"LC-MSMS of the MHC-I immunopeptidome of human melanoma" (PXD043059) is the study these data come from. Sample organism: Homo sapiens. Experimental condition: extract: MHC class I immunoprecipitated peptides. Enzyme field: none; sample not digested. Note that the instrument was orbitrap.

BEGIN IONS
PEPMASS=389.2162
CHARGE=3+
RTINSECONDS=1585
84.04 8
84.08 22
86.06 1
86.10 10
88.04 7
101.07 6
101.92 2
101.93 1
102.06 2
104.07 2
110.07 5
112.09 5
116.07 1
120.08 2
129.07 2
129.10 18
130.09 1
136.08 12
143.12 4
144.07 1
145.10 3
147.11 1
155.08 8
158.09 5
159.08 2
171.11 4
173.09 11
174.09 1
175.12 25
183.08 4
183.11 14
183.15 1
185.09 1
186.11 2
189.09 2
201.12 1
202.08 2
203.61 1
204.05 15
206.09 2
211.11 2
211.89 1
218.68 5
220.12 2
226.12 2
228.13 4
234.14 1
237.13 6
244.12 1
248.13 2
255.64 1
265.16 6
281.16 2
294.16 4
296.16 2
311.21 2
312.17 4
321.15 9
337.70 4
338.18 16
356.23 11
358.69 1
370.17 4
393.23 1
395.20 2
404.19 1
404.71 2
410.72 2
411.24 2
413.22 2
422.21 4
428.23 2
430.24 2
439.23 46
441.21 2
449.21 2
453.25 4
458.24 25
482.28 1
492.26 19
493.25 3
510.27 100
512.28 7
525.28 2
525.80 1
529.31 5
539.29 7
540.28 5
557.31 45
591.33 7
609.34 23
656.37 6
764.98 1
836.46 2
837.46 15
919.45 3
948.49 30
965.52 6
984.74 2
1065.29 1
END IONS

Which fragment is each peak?
m/z 510.27: y4
m/z 439.23: y3
m/z 557.31: b6
m/z 175.12: y1
m/z 458.24: b5
m/z 609.34: y5
m/z 84.08: imm K-17
m/z 492.26: y4-18
m/z 338.18: y2
m/z 136.08: imm Y
m/z 173.09: int AT
m/z 356.23: int KGAV
m/z 321.15: y2-17
m/z 155.08: int AT-18
m/z 539.29: b6-18
m/z 591.33: y5-18
m/z 656.37: b7
m/z 101.07: int GA-28
m/z 158.09: y1-17
m/z 540.28: b6-17
m/z 112.09: imm R-17
m/z 529.31: a6
m/z 143.12: int AV-28
m/z 312.17: b3-18
m/z 228.13: int GAV
m/z 422.21: y3-17
m/z 370.17: b4-17
m/z 171.11: int AV
m/z 145.10: int AT-28
m/z 441.21: b5-17
m/z 220.12: y3^2+
m/z 202.08: b2
m/z 430.24: a5
m/z 836.46: y8
m/z 129.07: int GA
m/z 296.16: y5-18^2+
m/z 174.09: a2
m/z 255.64: y4^2+

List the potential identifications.
NSKGAVVATYR
Match confidence: 99%

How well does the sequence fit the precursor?
Calculation gives m/z 389.2157, hence an error of +1.4 ppm.

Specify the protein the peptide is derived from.
Deaminated glutathione amidase (NIT1, Q86X76), residues 150 to 160.